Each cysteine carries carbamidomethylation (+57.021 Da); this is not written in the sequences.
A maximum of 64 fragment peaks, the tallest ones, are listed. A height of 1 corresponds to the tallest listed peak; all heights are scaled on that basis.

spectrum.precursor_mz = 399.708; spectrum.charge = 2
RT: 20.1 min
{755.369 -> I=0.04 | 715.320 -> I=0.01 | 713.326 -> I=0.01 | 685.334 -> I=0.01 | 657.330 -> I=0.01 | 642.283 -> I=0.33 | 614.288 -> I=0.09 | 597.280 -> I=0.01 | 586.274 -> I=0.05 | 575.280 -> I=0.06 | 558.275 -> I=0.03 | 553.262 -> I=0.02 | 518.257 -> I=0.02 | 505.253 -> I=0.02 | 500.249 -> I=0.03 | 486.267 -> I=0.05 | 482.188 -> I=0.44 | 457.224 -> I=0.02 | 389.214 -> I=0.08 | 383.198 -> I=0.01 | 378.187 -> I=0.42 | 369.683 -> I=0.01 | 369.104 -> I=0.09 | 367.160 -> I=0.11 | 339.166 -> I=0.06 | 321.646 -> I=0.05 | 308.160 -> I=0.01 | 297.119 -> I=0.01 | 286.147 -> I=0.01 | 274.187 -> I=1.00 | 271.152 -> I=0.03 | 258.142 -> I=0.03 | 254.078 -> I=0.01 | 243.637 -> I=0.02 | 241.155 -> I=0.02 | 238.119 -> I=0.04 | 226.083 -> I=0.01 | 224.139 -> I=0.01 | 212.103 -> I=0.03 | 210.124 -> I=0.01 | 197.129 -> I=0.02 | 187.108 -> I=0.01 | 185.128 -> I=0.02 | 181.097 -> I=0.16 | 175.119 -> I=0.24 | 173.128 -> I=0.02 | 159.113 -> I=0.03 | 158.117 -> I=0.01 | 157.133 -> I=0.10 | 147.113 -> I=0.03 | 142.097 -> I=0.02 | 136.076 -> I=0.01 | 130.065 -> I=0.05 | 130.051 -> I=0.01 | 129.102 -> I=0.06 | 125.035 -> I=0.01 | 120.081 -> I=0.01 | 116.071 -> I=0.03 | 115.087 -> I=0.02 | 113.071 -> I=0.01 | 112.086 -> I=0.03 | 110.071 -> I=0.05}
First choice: not identified

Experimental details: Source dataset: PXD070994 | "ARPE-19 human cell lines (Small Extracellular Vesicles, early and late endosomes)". The sample was sourced from Homo sapiens. The study asks how LAMP2A, whose levels decline with aging, affects endosomal maturation, the protein content of endosomes and the exosome pathway in retinal pigment epithelial cells. Wild-type and knockout ARPE-19 cells were compared by label-free proteomics of small extracellular vesicles, early endosomes and late endosomes. Recorded for this sample: strain: ARPE-19; material: small extracellular vesicles. Cleaved with trypsin. Measurements were performed with Q Exactive HF as the instrument.